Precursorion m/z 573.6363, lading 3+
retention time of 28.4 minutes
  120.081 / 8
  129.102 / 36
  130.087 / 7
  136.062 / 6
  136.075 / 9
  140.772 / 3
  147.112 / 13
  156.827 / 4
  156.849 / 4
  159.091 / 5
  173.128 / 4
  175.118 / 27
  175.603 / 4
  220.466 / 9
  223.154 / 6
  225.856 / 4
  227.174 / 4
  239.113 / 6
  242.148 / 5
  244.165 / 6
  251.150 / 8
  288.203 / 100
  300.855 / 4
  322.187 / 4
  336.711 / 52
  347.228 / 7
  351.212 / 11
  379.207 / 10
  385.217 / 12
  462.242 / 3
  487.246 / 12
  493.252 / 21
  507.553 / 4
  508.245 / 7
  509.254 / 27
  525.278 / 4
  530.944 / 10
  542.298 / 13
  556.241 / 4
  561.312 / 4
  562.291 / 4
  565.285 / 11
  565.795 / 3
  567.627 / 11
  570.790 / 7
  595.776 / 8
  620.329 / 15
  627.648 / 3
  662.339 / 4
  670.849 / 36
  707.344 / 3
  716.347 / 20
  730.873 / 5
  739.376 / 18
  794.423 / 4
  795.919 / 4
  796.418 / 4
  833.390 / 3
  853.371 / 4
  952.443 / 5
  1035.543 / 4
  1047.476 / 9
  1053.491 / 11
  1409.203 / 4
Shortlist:
- GALHTVSHEDIRDIR (near certain, 99%)
Formula: C72H119N25O24
Theoretical neutral mass: 1717.8860 Da
Precursor error: +0.6 ppm
Matched intensity: 63%
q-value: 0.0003
Protein's organism: Homo sapiens
Neutral mass: 1717.887 Da
Interpreted peaks:
- y1 +R, 175.12
- y2 +I, 288.20
- y5++ +IRD, 336.71
- y9++, 570.79
- y10++ +V, 620.33
- y11++ +T, 670.85
- y12++ +H, 739.38
- y12+++, 493.25
- y13++ +L, 795.92
- y13+++, 530.94
- b3 +GAL, 242.15
- b4 +H, 379.21
- b10, 1047.48
- b13++ +IRD, 716.35
- y3-H2O, 385.22
- y4-NH3, 542.30
- y8-H2O, 1035.54
- y11-NH3++, 662.34
- y12-NH3++, 730.87
- b5-H2O, 462.24
- b6-H2O, 561.31
- b13-H2O++, 707.34
- a4, 351.21
- parent-H2O+++, 567.63
- internal-LH-CO, 223.15
- internal-HT, 239.11
- internal-LH, 251.15
- internal-ALH, 322.19
- y13++ M+1, 796.42

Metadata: Organism of origin: Homo sapiens. Sample details: strain: HEK293; material: cell lysate; extract: GFP-Trap affinity pull-down. The enzyme used for digestion was trypsin. How were the spectra acquired? On Q Exactive HF-X, using HCD.